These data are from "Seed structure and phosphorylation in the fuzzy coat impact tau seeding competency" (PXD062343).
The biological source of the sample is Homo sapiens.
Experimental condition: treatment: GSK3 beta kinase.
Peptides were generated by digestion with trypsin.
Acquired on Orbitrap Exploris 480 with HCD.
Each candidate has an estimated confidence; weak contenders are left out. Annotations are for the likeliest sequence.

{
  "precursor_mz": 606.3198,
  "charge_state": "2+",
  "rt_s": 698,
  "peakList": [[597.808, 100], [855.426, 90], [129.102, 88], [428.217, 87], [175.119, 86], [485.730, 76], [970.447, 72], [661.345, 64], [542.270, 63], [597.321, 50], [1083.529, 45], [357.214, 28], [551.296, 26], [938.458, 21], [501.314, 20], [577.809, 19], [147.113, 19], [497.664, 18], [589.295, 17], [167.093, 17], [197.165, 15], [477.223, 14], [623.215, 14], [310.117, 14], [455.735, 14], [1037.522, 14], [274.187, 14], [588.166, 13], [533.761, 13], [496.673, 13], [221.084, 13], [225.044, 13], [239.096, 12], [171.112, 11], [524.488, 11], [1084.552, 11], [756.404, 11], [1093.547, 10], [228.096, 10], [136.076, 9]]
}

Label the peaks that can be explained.
y1 +R 175.119
y2 +V 274.187
y4 +NI 501.314
y5 +C[+57.0215] 661.345
y6 +H[+57.0215] 855.426
y6²⁺ 428.217
y7 +D 970.447
y7²⁺ 485.730
y8 +L 1083.529
y8²⁺ 542.270
b3 +KLD 357.214
b4 +H[+57.0215] 551.296
b7 +C[+57.0215]NI 938.458
b8 +V 1037.522
y8-NH3²⁺ 533.761
precursor-NH3²⁺ 597.808
internal DH[+57.0215] 310.117

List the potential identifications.
  KLDH[+57.0215]C[+57.0215]NIVR [probable]

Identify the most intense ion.
Peak m/z 597.808 -> precursor-NH3²⁺: the whole peptide after loss of ammonia.